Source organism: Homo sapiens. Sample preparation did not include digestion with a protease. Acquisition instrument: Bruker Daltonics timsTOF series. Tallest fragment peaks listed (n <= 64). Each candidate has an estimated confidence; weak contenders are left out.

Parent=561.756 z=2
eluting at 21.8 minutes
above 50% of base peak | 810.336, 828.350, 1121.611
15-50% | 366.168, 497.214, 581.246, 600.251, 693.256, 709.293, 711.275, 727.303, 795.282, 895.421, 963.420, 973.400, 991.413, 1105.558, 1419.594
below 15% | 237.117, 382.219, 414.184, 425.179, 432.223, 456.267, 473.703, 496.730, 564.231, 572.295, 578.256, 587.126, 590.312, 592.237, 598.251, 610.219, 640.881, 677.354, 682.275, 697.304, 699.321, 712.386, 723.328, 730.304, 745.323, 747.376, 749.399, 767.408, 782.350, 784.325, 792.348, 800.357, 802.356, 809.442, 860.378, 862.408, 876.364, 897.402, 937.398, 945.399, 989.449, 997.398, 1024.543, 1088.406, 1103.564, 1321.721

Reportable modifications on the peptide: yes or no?
Modifications to report: none.

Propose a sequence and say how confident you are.
VEHMTETYL 0.99

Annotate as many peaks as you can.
[(497.21, "b4"), (709.29, "b6-H2O"), (727.30, "b6"), (800.36, "a7"), (810.34, "b7-H2O"), (828.35, "b7"), (963.42, "a8"), (973.40, "b8-H2O"), (991.41, "b8")]

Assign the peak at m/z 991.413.
The signal at m/z 991.413 is annotated b8: the first 8 residues (VEHMTETY), charge 1+.